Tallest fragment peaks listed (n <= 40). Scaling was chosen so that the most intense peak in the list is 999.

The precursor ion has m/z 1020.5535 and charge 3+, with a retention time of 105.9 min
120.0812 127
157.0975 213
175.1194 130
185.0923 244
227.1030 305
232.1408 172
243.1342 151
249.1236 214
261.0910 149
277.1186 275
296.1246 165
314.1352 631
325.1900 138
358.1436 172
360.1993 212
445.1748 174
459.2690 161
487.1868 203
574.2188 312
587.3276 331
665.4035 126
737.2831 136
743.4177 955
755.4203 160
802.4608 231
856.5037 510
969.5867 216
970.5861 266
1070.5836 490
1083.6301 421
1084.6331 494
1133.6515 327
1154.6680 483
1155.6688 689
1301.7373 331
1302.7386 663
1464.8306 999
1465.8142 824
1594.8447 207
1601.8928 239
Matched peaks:
  175.1194 y1 +R
  755.4203 y7
  1070.5836 y10 +PAF
  1464.8306 y14
  1601.8928 y15 +H
  1133.6515 y22²⁺
  1465.8142 y27²⁺
  277.1186 b2 +EF
  249.1236 a2
  325.1900 PGAV internal
  120.0812 imm F
Peptide: EFLEQFPGAVINIHPALLPAFPGLNAQR (prob. 90%)
Chemical formula: C144H219N37O37
Precursor mass error: -0.2 ppm
Intensity explained: 30%
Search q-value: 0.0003
Observed mass: 3058.639 Da
Stretches of unproven order: L3-F6, P7-I13, P15-L18, P19-F21, P22-Q27
Probably mixed in: SPEMEYFANLIGVQVQGR/2 at m/z 1019.51, with b2 185.0923, y2 232.1408, b3 314.1352, y3 360.1993, b4 445.1748, y4 459.2690, b5 574.2188, y5 587.3276, b6 737.2831, y7 743.4177, y8 856.5037, y9 969.5867, y10 1083.6301, y11 1154.6680, y12 1301.7373

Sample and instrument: Organism: Moorella thermoacetica ATCC 39073. Digest: trypsin. Fragmentation by HCD; spectra measured on Orbitrap Fusion Lumos.